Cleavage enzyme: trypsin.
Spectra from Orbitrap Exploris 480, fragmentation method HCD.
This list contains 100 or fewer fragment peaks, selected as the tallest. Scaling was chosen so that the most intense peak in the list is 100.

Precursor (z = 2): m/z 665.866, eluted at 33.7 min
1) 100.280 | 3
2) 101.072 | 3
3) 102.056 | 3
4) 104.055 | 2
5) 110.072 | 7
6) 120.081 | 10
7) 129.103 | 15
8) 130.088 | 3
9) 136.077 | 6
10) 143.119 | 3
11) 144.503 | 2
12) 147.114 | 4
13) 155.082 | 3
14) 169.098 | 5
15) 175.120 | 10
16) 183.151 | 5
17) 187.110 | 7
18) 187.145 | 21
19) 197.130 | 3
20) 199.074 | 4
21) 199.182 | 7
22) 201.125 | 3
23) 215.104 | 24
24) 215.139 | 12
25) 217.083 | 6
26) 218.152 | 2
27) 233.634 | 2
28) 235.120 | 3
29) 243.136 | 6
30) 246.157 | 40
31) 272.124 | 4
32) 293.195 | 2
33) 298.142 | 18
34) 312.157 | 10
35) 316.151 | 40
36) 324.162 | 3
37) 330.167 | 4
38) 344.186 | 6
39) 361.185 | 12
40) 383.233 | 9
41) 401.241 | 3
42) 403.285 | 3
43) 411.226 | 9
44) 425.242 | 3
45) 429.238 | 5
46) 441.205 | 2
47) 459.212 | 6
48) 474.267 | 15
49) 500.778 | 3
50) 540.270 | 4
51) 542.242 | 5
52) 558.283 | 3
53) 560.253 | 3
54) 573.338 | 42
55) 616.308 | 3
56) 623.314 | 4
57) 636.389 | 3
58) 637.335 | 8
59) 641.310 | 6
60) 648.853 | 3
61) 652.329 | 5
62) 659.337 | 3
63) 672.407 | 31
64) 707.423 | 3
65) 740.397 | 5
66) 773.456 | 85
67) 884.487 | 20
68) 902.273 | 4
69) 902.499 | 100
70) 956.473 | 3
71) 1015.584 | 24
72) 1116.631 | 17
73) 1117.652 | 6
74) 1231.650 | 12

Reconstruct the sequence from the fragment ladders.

The precursor, m/z 665.866 with charge state 2+, has neutral mass 1329.717 Da.

Take water plus a proton (19.018) as the start and read the y series from the C-terminus:
y1 175.120: +156.102 = R
y2 246.157: +71.037 = A
y3 361.185: +115.028 = D
y4 474.267: +113.082 = L/I
y5 573.338: +99.071 = V
y6 672.407: +99.069 = V
y7 773.456: +101.049 = T
y8 902.499: +129.043 = E
y9 1015.584: +113.085 = L/I
y10 1116.631: +101.047 = T
y11 1231.650: +115.019 = D
The last y ion falls 99.07 short of MH+, which corresponds to V

b-ion ladder, read starting at the N-terminus, from a single proton (1.007):
b2 215.104: +214.097 = maybe D + V; order not shown
b3 316.151: +101.047 = T
b4 429.238: +113.087 = L/I
b5 558.283: +129.045 = E

This spectrum was matched to VDTLETVVLDAR, which has a computed mass of 1329.714 Da. Telling L from I takes more than these masses.

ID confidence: confident
What each peak is: 175.12 is y1 | 246.16 is y2 | 361.19 is y3 | 474.27 is y4 | 573.34 is y5 | 672.41 is y6 | 773.46 is y7 | 902.50 is y8 | 1015.58 is y9 | 1116.63 is y10 | 1231.65 is y11 | 215.10 is b2 | 316.15 is b3 | 429.24 is b4 | 558.28 is b5 | 884.49 is y8-H2O | 298.14 is b3-H2O | 411.23 is b4-H2O | 540.27 is b5-H2O | 187.11 is a2 | 401.24 is a4 | 187.15 is TL-CO internal | 197.13 is TL-H2O internal | 199.07 is DT-H2O internal | 201.13 is TV internal | 215.14 is TL internal | 217.08 is DT internal | 243.14 is LE internal | 312.16 is DTL-H2O internal | 330.17 is DTL internal | 344.19 is TLE internal | 459.21 is DTLE internal | 102.06 is Imm-E